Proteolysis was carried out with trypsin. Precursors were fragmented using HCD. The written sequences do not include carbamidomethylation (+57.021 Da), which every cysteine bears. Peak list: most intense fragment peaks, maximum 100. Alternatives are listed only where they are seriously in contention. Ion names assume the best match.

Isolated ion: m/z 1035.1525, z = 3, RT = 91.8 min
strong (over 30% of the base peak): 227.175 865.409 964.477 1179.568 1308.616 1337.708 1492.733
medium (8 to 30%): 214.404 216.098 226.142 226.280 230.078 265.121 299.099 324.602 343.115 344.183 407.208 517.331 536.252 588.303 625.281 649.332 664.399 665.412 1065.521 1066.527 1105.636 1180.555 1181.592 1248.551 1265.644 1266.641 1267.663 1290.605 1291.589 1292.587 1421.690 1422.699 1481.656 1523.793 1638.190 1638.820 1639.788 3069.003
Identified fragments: 407.208 [y(3)], 536.252 [y(4)], 649.332 [y(5)], 865.409 [y(7)], 964.477 [y(8)], 1065.521 [y(9)], 1179.568 [y(10)], 1308.616 [y(11)], 1421.690 [y(12)], 1492.733 [y(13)], 227.175 [b(2)], 1248.551 [b(11)], 1290.605 [y(11)-H2O], 1291.589 [y(11)-NH3], 216.098 [internal NT], 344.183 [internal LET], 1066.527 [y(9) M+1], 1292.587 [y(11)-NH3 M+1], 1422.699 [y(12) M+1]
Candidate: LLMDSESTQNEYSLALENTVSELETMR
Estimated probability: 0.90
Chemical formula: C129H211N33O51S2
Matched intensity: 56%
Backbone bonds with an ion: 12 of 26
Precursor neutral mass: 3102.436 Da
Order taken from the database: M3-E11, Y12-L14, S21-E22, T25-R27